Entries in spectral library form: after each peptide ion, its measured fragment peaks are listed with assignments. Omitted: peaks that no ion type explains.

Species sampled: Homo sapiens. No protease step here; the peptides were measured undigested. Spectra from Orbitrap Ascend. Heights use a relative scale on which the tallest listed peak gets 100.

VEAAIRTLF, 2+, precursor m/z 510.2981
120.081(30) Imm-F
166.086(11) y1+
201.123(63) a2+
229.118(41) b2+
649.403(12) y5+
720.440(26) y6+
791.476(100) y7+
920.524(15) y8+
Match confidence: 99%

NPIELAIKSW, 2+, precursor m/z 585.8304
159.092(25) Imm-W
195.077(21) b2-NH3+
205.097(38) y1+
292.129(49) y2+
308.161(37) b3-NH3+
325.187(44) b3+
420.224(48) y3+
454.231(32) b4+
519.805(21) y9-H2O++
533.310(22) y4+
604.347(69) y5+
828.465(22) y7-H2O+
846.471(100) y7+
1056.617(59) y9+
Match confidence: 99%